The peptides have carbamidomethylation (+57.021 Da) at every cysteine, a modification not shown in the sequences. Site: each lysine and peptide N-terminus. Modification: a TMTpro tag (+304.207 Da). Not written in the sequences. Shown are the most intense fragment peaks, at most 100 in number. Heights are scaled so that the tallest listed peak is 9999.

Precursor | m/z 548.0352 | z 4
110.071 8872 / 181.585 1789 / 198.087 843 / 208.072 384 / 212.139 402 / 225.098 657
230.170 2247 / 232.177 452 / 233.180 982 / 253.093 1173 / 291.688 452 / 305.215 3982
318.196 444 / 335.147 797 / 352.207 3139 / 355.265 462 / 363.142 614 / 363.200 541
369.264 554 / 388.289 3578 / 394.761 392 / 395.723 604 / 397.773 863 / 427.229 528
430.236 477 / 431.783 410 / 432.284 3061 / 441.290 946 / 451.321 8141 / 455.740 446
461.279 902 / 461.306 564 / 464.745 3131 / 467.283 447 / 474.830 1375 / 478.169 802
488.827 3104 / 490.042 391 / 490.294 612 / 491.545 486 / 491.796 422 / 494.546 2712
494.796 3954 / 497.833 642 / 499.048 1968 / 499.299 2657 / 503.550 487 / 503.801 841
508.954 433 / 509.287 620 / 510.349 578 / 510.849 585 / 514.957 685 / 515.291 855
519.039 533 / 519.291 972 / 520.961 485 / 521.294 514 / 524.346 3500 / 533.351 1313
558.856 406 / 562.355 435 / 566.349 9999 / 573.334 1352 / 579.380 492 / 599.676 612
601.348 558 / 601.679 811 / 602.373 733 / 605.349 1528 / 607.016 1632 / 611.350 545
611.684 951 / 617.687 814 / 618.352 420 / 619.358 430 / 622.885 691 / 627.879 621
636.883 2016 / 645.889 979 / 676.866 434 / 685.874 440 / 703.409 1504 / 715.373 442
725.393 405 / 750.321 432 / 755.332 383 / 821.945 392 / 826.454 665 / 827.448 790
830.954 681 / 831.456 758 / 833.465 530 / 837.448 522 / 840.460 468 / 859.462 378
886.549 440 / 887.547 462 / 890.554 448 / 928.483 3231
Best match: KGS[Phospho]IASS[Phospho]SHDK
Estimated probability: 75%
Alternative assignments: KGS[Phospho]IAS[Phospho]SSHDK, probability 10%; KGS[Phospho]IASSS[Phospho]HDK, probability 10%
These differ only in where the modification sits.
Source protein: CCAAT-box DNA binding protein subunit B (PF3D7_0618000, C6KT20); Position in protein: 293-303; Measured neutral mass: 2188.112 Da
Matched peaks for the first candidate:
m/z 110.071: immonium H
m/z 305.215: tag ion
m/z 352.207: y3(2+)
m/z 369.264: b1(2+)
m/z 395.723: y4(2+)
m/z 397.773: b2(2+)
m/z 430.236: y5-H3PO4(2+)
m/z 432.284: b3-H3PO4(2+)
m/z 451.321: y1
m/z 488.827: b4-H3PO4(2+)
m/z 524.346: b5-H3PO4(2+)
m/z 566.349: y2
m/z 573.334: b5(2+)
m/z 703.409: y3
m/z 859.462: y5-H3PO4

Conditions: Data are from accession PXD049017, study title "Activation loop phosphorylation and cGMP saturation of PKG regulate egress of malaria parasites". The sample comes from Plasmodium falciparum 3D7. Recorded for this sample: strain: 3D7; material: schizonts; treatment: compound 2 for 2 h then washout for 15 min; extract: phosphopeptides (SMOAC TiO2 and Fe-NTA), high pH reversed-phase fraction; tmt mix: PKG-GFP control, pkg T695A and pkg T695E lines (rapamycin treated), 3 biological x 2 technical replicates; fraction: 4. Digestion was done with trypsin. Fragmentation: HCD; instrument: Orbitrap Eclipse.